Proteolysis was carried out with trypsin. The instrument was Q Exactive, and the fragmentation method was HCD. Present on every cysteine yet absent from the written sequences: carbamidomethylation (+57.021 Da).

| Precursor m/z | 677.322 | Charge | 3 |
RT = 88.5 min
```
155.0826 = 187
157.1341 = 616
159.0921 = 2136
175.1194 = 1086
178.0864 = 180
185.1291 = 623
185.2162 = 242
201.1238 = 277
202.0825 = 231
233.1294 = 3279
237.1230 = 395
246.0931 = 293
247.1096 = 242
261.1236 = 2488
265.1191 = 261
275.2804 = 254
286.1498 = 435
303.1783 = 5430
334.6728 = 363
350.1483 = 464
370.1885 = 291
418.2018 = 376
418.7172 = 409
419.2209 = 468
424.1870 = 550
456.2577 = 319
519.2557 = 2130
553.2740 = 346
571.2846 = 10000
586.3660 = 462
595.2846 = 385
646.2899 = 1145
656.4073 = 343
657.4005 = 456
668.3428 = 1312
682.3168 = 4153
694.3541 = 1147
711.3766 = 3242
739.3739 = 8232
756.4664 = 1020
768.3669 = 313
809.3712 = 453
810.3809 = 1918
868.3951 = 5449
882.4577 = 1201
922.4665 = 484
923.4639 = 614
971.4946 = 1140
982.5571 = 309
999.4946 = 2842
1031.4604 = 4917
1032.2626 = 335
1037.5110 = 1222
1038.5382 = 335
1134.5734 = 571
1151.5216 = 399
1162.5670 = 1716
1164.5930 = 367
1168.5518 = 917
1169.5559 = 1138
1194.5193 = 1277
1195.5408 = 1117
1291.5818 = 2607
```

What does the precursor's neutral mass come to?
First m/z − 1.00728, then × 3: 2028.944 Da.

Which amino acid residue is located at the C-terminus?
R, arginine.

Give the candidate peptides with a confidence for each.
REGIDPAPYYWYTDQR (99%)

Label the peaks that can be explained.
571.2846 -> b(5)+, 739.3739 -> b(7)+, 868.3951 -> y(6)+, 303.1783 -> y(2)+, 1031.4604 -> y(7)+, 682.3168 -> y(5)+, 233.1294 -> int. PY-CO, 711.3766 -> a(7)+, 999.4946 -> b(9)+, 1291.5818 -> y(9)+, 261.1236 -> int. PY, 159.0921 -> immonium W, 519.2557 -> y(4)+, 1162.5670 -> b(10)+, 668.3428 -> b(6)+, 1194.5193 -> y(8)+, 646.2899 -> y(9)++, 971.4946 -> a(9)+, 175.1194 -> y(1)+, 424.1870 -> int. PYY, 350.1483 -> int. YW, 286.1498 -> b(2)+, 418.7172 -> b(8)++, 237.1230 -> int. YT-CO, 418.2018 -> y(3)+, 334.6728 -> b(6)++, 553.2740 -> b(5)-H2O+, 456.2577 -> b(4)+, 370.1885 -> b(7)++, 265.1191 -> int. YT, 247.1096 -> int. YT-H2O